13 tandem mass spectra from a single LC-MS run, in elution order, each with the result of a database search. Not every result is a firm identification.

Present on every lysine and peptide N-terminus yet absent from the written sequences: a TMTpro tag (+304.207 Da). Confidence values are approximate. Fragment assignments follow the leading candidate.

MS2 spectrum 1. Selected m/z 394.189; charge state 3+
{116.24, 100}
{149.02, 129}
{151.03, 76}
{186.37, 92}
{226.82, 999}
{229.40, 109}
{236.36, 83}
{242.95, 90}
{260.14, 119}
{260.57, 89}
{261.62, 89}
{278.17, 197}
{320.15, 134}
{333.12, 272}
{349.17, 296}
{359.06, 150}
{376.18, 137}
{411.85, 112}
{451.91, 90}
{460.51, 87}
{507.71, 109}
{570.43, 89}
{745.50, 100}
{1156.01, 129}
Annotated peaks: no assignments
Shortlist: unknown

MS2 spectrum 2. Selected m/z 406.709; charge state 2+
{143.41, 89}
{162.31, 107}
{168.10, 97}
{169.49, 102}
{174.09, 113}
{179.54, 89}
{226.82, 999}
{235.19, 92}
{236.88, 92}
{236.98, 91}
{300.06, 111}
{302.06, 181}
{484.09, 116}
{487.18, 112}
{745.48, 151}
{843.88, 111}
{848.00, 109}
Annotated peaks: no assignments
Shortlist: no confident match

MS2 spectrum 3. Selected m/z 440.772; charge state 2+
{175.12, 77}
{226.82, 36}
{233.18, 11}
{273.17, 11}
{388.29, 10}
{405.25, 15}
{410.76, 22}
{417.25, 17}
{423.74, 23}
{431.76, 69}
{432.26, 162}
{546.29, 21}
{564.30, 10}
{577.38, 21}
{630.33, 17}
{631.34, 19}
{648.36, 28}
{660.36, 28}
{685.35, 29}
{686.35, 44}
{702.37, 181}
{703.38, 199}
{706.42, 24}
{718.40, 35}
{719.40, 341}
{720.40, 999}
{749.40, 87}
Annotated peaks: no assignments
Shortlist: no peptide assigned

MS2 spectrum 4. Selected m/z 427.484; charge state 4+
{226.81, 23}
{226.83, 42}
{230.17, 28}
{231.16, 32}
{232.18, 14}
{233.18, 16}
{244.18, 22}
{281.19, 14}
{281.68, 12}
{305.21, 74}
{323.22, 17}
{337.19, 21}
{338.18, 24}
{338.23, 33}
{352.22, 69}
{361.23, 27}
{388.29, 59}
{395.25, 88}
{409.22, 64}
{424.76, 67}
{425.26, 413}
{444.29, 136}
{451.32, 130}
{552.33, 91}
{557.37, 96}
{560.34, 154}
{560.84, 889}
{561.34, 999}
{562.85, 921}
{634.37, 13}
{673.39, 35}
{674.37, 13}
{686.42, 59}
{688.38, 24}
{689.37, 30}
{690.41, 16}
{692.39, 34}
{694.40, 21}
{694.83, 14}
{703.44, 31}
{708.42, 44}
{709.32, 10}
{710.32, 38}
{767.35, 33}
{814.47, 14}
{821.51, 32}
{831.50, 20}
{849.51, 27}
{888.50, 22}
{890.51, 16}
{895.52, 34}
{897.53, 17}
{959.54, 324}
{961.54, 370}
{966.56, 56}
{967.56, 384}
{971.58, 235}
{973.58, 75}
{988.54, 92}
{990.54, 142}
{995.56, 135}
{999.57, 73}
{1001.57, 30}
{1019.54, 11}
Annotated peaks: no assignments
Shortlist: none found

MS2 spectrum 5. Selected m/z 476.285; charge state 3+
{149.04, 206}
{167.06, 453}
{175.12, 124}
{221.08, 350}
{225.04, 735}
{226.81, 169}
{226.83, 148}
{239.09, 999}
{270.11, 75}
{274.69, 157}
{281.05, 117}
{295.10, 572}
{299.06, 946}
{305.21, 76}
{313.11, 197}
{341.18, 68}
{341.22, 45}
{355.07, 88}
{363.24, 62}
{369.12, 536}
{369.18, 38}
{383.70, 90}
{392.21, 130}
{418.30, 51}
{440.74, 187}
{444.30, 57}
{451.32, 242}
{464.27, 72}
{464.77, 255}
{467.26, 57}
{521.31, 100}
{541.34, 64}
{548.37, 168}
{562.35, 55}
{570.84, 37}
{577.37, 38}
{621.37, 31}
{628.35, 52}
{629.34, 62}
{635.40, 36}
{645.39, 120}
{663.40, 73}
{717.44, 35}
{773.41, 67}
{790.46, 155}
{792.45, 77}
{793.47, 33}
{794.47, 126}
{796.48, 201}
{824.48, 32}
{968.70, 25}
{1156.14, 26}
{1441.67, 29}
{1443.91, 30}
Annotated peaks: [(451.32, "y1+ +K"), (548.37, "y2+ +P"), (274.69, "y2++"), (635.40, "y3+ +S"), (418.30, "b1+ +L"), (562.35, "b3+ +GS"), (663.40, "b4+ +T"), (792.45, "b5+ +E"), (645.39, "b4-H2O+"), (305.21, "tag ion")]
Shortlist:
#1 LGSTESPK, probability 90%
Molecular formula: C50[13C]14H109N11[15N]4O20
Calculated monoisotopic mass: 1425.8324 Da
Cleavages seen: 6 of 7
Species: Bdellovibrio bacteriovorus
Order not shown by the fragments: G2-S3

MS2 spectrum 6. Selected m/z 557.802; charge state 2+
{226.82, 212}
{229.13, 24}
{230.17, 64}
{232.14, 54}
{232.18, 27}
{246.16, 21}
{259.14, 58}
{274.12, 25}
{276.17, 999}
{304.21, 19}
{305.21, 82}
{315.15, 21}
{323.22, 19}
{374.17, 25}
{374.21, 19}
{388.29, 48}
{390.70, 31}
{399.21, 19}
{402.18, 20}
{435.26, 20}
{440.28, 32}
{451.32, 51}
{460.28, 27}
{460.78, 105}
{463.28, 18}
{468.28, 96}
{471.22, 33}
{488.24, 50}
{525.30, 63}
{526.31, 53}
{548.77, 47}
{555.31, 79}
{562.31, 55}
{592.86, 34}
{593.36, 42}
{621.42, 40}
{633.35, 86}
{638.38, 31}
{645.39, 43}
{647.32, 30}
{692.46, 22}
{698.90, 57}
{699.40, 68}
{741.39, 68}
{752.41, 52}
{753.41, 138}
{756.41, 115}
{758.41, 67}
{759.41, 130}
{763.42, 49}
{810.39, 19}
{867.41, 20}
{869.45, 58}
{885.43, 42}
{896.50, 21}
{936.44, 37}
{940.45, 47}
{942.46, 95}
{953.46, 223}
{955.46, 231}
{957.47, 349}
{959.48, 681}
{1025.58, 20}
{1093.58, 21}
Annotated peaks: no assignments
Shortlist: no confident match

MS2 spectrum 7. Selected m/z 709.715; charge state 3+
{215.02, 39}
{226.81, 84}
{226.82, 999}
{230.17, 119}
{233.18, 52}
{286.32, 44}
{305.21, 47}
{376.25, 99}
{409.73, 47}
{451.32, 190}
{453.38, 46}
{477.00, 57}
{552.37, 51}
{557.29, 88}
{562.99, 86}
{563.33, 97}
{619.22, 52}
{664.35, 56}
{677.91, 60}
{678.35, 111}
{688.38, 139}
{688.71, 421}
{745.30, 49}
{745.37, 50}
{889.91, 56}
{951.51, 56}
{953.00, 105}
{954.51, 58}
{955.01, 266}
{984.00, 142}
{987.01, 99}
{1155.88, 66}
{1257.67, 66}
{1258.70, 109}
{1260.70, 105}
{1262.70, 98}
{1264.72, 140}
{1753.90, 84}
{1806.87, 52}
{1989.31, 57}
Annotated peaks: no assignments
Shortlist: unknown

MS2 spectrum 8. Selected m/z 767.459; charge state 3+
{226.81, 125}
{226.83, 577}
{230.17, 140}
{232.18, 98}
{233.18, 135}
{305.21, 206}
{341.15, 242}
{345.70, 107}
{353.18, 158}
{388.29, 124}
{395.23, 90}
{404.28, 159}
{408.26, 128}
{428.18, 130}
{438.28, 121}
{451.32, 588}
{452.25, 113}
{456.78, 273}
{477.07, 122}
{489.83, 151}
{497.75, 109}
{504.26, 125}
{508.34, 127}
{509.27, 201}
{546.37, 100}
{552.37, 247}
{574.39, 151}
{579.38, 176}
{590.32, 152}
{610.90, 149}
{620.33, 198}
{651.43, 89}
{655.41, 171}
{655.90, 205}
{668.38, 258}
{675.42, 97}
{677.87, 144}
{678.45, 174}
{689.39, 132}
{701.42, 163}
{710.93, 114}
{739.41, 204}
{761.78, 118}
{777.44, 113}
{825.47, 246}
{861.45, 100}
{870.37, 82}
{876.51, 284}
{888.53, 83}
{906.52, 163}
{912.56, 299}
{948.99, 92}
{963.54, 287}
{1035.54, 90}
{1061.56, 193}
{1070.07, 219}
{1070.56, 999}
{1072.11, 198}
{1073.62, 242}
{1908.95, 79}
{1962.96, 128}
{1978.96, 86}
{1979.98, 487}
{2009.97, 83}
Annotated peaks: [(451.32, "y1+ +K"), (552.37, "y2+ +T"), (651.43, "y3+ +V"), (489.83, "b3++ +KQI"), (546.37, "b4++ +L"), (610.90, "b5++ +E"), (675.42, "b6++ +E"), (710.93, "b7++ +A"), (825.47, "b9++ +ND"), (761.78, "p-NH3+++"), (305.21, "tag ion")]
Shortlist:
#1 KQILEEANDVTK, probability 98%
Molecular formula: C83[13C]21H177N19[15N]6O31
Calculated monoisotopic mass: 2299.3569 Da
Cleavages seen: 8 of 11
Species: Bdellovibrio bacteriovorus
Order not shown by the fragments: K1-I3, N8-D9

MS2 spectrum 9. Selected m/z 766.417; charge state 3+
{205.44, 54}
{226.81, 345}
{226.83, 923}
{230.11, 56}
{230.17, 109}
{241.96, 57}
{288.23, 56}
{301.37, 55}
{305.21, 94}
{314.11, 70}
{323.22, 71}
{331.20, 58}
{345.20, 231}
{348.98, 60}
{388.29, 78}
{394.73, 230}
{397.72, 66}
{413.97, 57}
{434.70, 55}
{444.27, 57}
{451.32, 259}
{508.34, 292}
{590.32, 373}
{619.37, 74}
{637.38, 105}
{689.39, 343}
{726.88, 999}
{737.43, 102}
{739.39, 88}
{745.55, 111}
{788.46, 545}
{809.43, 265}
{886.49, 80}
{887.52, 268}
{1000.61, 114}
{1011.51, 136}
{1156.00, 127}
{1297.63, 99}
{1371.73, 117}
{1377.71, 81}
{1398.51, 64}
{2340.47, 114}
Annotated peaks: no assignments
Shortlist: none found

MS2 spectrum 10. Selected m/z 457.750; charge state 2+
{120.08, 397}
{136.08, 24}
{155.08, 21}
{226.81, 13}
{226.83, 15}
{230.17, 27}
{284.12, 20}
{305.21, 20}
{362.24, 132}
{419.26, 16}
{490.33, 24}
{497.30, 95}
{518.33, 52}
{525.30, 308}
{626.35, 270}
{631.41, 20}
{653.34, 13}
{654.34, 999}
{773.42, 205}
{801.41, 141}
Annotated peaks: no assignments
Shortlist: not identified

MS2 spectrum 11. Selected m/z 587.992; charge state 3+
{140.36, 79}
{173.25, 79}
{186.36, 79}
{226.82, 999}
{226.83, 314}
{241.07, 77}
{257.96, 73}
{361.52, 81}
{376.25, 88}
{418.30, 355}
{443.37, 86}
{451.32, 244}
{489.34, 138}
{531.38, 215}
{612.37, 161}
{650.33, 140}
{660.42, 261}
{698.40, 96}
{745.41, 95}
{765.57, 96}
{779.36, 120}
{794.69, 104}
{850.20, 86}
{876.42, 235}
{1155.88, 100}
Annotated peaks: no assignments
Shortlist: not identified

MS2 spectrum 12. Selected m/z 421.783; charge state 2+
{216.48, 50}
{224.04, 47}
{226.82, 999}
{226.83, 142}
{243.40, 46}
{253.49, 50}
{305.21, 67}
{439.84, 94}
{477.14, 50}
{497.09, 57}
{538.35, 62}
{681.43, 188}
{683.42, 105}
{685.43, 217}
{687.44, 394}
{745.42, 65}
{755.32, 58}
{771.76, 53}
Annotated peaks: no assignments
Shortlist: no confident match

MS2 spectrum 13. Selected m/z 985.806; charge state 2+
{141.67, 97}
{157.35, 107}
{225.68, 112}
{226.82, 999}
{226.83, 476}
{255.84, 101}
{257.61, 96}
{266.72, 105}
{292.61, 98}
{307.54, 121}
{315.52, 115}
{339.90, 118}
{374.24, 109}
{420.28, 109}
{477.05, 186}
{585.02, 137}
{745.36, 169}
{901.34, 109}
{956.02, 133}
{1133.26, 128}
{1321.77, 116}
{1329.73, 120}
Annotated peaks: no assignments
Shortlist: unknown

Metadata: Organism of origin: Bdellovibrio bacteriovorus HD100. Sample conditions: strain: HD100 and K-12 MG1655; material: cell pellet; genotype: wild type; medium: Ca/HEPES buffer. Digestion: trypsin. Note that the instrument was Orbitrap Fusion Lumos.